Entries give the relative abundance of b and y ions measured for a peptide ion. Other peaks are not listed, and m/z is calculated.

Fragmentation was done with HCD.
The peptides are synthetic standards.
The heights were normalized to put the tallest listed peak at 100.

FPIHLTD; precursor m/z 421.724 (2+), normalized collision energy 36
(134.045, 56) y(1)
(235.092, 100) y(2)
(245.128, 19) b(2)
(248.139, 9) b(4)++
(485.235, 90) y(4)
(495.271, 45) b(4)
(598.320, 17) y(5)
(695.372, 26) y(6)

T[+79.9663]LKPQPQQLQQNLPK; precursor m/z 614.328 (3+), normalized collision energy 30
(147.113, 27) y(1)
(212.104, 20) b(3)++
(244.166, 100) y(2)
(357.250, 11) y(3)
(420.751, 6) y(7)++
(471.293, 13) y(4)
(501.244, 7) b(8)++
(597.336, 52) y(10)++
(599.351, 38) y(5)
(648.312, 22) b(5)
(709.891, 32) y(12)++
(727.410, 98) y(6)
(773.939, 49) y(13)++
(840.494, 93) y(7)
(873.423, 14) b(7)
(968.552, 55) y(8)
(1001.482, 14) b(8)

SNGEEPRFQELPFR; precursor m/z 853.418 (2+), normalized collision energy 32
(175.119, 30) y(1)
(202.082, 5) b(2)
(259.104, 7) b(3)
(388.146, 5) b(4)
(419.240, 21) y(3)
(517.189, 4) b(5)
(532.324, 34) y(4)
(595.327, 100) y(9)++
(659.849, 16) y(10)++
(752.881, 6) y(12)++
(770.343, 4) b(7)
(789.425, 5) y(6)
(936.494, 10) y(7)
(1174.512, 39) b(10)
(1287.596, 24) b(11)
(1504.754, 4) y(12)
(1531.718, 6) b(13)

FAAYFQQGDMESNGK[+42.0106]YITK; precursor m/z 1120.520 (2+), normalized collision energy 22
(248.160, 25) y(2)
(290.150, 20) b(3)
(361.245, 20) y(3)
(453.213, 15) b(4)
(524.308, 78) y(4)
(728.340, 47) b(6)
(751.435, 19) y(6)
(856.399, 46) b(7)
(865.478, 16) y(7)
(894.417, 73) y(15)++
(952.510, 49) y(8)
(975.949, 65) y(16)++
(1011.467, 26) y(17)++
(1028.447, 18) b(9)
(1081.552, 44) y(9)
(1212.593, 21) y(10)
(1327.620, 18) y(11)
(1384.641, 100) y(12)
(1512.700, 63) y(13)
(1640.758, 26) y(14)
(1716.732, 18) b(15)